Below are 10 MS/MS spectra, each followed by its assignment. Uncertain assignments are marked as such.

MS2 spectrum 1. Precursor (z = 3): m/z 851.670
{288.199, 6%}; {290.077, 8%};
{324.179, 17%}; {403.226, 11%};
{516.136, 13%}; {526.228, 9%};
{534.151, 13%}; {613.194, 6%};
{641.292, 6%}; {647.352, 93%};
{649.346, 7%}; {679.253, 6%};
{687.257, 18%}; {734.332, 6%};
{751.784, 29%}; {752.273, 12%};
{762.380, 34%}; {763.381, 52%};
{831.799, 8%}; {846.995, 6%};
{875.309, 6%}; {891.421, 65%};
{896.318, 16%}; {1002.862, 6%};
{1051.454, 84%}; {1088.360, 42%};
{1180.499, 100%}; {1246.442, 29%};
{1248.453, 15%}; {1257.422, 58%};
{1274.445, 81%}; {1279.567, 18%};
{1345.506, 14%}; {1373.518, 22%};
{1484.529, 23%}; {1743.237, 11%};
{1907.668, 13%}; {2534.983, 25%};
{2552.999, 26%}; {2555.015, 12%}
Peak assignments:
y2 288.199
y3 403.226
y5 647.352
y5++ 324.179
y6 762.380
y7 891.421
y8 1051.454
y8++ 526.228
y9 1180.499
y10 1279.567
b9 1088.360
b10 1274.445
b11 1373.518
b11++ 687.257
b12++ 751.784
b13++ 831.799
b14++ 896.318
b10-NH3 1257.422
b12-H2O 1484.529
a10 1246.442
a11 1345.506
precursor 2552.999
internal EC[+57.0215]ED 534.151
Interpretation: N[+0.9840]TC[+57.0215]NHDEDTWVEC[+57.0215]EDPFDLR - 50%; alternatively NTC[+57.0215]N[+0.9840]HDEDTWVEC[+57.0215]EDPFDLR - 35%; alternatively anything else - 15%
These differ only in where the modification sits.
Precursor neutral mass: 2551.988 Da

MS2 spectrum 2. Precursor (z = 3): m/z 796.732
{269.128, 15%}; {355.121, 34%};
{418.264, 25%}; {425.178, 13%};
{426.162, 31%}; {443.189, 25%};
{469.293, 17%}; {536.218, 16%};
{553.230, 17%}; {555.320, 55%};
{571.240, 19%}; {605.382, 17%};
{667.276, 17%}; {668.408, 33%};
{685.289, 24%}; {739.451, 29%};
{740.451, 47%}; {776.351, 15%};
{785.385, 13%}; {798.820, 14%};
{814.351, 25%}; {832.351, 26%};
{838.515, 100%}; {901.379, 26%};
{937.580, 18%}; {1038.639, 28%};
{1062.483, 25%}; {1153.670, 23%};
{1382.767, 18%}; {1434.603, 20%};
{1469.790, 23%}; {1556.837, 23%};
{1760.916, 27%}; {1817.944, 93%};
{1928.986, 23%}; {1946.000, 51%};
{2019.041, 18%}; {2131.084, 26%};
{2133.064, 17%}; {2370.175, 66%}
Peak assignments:
y4 418.264
y5 555.320
y6 668.408
y7 739.451
y8 838.515
y9 937.580
y9++ 469.293
y10 1038.639
y11 1153.670
y13 1382.767
y14 1469.790
y15 1556.837
y17 1760.916
y18 1817.944
y19 1946.000
b4 443.189
b5 571.240
b7 685.289
b8 832.351
y19-NH3 1928.986
b3-NH3 355.121
b4-H2O 425.178
b4-NH3 426.162
b5-H2O 553.230
b7-H2O 667.276
b8-H2O 814.351
b9-H2O 901.379
b14-NH3 1434.603
Interpretation: QQN[+0.9840]AQGGFSSTQDTVVALHALSK - 55%; alternatively QQ[+0.9840]NAQGGFSSTQDTVVALHALSK - 40%
These differ only in where the modification sits.
Precursor neutral mass: 2387.174 Da

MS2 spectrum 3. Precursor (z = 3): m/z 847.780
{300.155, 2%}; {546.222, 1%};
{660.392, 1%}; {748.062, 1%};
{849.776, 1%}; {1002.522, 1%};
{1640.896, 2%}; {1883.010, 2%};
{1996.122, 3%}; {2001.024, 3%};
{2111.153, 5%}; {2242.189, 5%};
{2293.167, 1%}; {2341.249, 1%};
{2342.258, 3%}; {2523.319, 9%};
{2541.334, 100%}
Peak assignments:
y6 660.392
y15 1640.896
y17 1883.010
y18 1996.122
y19 2111.153
y20 2242.189
y20+++ 748.062
y21 2341.249
b3 300.155
b5 546.222
precursor 2541.334
y21 isotope 2342.258
Interpretation: EAVMDINKPGPLFKPEN[+0.9840]GLLETK - 75%; alternatively anything else - 25%
Precursor neutral mass: 2540.318 Da

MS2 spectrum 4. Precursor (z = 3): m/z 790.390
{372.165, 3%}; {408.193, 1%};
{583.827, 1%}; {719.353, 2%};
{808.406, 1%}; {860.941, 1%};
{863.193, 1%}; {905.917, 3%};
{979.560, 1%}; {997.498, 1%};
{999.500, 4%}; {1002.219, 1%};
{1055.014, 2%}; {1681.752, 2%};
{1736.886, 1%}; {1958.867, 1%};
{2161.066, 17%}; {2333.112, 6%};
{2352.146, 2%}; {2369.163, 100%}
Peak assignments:
y8 979.560
y15 1736.886
y18++ 999.500
y19 2161.066
b3 372.165
b15 1681.752
b19++ 1055.014
b8-H2O++ 408.193
precursor 2369.163
Interpretation: AHYGGFTVQNEAN[+0.9840]KYQISVNK - 40%; alternatively AHYGGFTVQN[+0.9840]EANKYQISVNK - 35%; alternatively AHYGGFTVQ[+0.9840]NEANKYQISVNK - 10%; alternatively anything else - 15%
These differ only in where the modification sits.
Precursor neutral mass: 2368.148 Da

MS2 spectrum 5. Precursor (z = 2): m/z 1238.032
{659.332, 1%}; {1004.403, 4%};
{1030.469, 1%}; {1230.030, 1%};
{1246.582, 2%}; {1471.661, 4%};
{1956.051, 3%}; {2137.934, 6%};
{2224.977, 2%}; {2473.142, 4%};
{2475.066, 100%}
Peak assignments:
y9 1030.469
y13 1471.661
y18 2137.934
y19 2224.977
b8 1004.403
precursor 2475.066
Interpretation: SYSPYDYQPC[+57.0215]LAGPN[+0.9840]QDFHSK - 40%; alternatively SYSPYDYQPC[+57.0215]LAGPNQ[+0.9840]DFHSK - 15%; alternatively anything else - 45%
These differ only in where the modification sits.
Precursor neutral mass: 2474.049 Da

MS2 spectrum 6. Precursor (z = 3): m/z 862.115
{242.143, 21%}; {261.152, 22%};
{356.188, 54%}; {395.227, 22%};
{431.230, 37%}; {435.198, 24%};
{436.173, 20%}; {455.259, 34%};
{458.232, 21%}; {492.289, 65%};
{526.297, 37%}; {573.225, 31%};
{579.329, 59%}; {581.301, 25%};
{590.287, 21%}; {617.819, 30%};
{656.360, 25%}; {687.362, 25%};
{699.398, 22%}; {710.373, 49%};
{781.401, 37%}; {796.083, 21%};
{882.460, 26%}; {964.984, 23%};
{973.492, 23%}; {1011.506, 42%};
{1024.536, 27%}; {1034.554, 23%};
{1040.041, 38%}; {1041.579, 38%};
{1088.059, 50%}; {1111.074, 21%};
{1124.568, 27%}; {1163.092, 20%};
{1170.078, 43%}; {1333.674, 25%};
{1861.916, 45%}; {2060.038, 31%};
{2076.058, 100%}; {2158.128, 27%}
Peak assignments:
y4 492.289
y5 579.329
y6 710.373
y7 781.401
y8 882.460
y9 1011.506
y10 1124.568
y16++ 973.492
b3 356.188
b4 455.259
b5 526.297
b11++ 687.362
b20++ 1170.078
y16-NH3++ 964.984
b18-NH3 2076.058
Interpretation: NLQVALTSK[+162.0528]QQSLETAMSFVAR - 80%; alternatively anything else - 20%
Precursor neutral mass: 2583.323 Da

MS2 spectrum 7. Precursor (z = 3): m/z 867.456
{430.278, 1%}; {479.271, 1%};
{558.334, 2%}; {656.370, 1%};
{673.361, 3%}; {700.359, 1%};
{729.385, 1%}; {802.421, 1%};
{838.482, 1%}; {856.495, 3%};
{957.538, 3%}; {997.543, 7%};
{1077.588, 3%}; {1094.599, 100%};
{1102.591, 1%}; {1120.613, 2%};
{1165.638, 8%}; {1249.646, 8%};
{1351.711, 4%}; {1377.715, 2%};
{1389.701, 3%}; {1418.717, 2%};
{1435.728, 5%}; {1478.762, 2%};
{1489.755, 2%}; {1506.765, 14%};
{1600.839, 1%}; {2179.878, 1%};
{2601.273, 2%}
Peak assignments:
y4 430.278
y5 558.334
y6 673.361
y9 997.543
y10 1094.599
y11 1165.638
y12 1351.711
b6 656.370
b8 856.495
b9 957.538
b9++ 479.271
b10 1120.613
b11 1249.646
b12 1435.728
b13 1506.765
b14++ 802.421
y10-NH3 1077.588
b8-H2O 838.482
b10-H2O 1102.591
b12-NH3 1418.717
b13-NH3 1489.755
a13 1478.762
Interpretation: KNVSINTVTYEWAPPVQN[+0.9840]QALAR - 95%
Chemical formula: C116H182N32O36 | Bond coverage: 11 of 22 | Precursor neutral mass: 2599.346 Da

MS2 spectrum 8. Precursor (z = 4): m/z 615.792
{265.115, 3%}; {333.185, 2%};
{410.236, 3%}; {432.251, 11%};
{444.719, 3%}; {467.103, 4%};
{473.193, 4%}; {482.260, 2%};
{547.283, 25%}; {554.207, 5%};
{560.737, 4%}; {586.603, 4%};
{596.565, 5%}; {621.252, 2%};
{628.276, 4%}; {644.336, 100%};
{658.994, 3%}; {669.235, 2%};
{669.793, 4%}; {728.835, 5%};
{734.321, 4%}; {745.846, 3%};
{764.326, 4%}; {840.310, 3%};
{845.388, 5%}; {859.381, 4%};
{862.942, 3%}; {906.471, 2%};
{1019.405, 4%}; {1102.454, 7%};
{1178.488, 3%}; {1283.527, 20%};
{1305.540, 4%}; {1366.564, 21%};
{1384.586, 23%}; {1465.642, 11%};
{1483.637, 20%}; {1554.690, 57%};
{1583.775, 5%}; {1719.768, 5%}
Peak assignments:
y3 333.185
y4 432.251
y5 547.283
y6 644.336
y8 906.471
b9 1019.405
b10++ 560.737
b11 1283.527
b12 1384.586
b13 1483.637
b14 1554.690
b15++ 859.381
b8-NH3++ 473.193
b10-H2O 1102.454
b12-H2O 1366.564
b13-H2O 1465.642
Interpretation: THIQDN[+0.9840]HDGTYTVAYVPDVTGR - 70%; alternatively THIQ[+0.9840]DNHDGTYTVAYVPDVTGR - 25%
These differ only in where the modification sits.
Precursor neutral mass: 2459.139 Da

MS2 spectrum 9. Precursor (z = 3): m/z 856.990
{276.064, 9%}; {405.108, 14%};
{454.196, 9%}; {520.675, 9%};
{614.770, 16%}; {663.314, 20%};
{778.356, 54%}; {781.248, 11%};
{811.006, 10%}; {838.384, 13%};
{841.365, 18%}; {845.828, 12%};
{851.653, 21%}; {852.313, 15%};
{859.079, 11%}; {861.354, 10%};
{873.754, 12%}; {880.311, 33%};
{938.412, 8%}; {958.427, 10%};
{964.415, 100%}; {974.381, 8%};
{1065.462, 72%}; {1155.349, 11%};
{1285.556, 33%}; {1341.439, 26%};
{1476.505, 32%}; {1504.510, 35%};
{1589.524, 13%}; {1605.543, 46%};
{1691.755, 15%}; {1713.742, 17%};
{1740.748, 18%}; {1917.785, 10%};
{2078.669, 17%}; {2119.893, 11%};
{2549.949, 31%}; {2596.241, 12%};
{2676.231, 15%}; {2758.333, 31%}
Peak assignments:
y5 663.314
y6 778.356
y7++ 454.196
y8 964.415
y9 1065.462
y10++ 614.770
y11 1285.556
b6 781.248
b7 880.311
b9 1155.349
b11 1341.439
b12 1504.510
b13 1605.543
a7 852.313
a12 1476.505
internal C[+57.0215]D 276.064
internal C[+57.0215]DE 405.108
Interpretation: C[+119.0041]VNGQC[+57.0215]VC[+57.0215]DEGYTGEDC[+57.0215]SQLR - 80%; alternatively anything else - 20%
Precursor neutral mass: 2567.948 Da

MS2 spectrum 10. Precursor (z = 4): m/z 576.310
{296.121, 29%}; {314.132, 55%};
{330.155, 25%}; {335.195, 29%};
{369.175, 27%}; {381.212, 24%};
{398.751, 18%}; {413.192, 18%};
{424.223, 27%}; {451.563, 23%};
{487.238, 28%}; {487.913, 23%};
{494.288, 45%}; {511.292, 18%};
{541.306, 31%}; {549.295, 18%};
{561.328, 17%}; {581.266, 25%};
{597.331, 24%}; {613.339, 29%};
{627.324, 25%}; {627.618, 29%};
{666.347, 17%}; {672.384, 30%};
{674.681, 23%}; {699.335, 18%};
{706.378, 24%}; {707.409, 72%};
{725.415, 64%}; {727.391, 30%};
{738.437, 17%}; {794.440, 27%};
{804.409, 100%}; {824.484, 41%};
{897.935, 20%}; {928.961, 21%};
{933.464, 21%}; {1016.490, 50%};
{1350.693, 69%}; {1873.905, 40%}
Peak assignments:
y3 335.195
y11++ 627.324
y12 1350.693
b7 725.415
b8 824.484
y17-NH3 1873.905
b7-H2O 707.409
Interpretation: LGIKPESVQPHRPTTNPN[+0.9840]TSK - 50%; alternatively LGIKPESVQPHRPTTN[+0.9840]PNTSK - 15%; alternatively LGIKPESVQPHR[+0.9840]PTTNPNTSK - 5%; alternatively anything else - 30%
These differ only in where the modification sits.
Precursor neutral mass: 2301.211 Da

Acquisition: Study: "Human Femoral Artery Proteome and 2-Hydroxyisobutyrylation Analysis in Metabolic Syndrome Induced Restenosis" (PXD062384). The sample comes from Homo sapiens. The digestion used trypsin. The mass spectrometer was timsTOF Pro. Processing: isotope clusters collapsed and converted to charge 1; other peaks left as measured.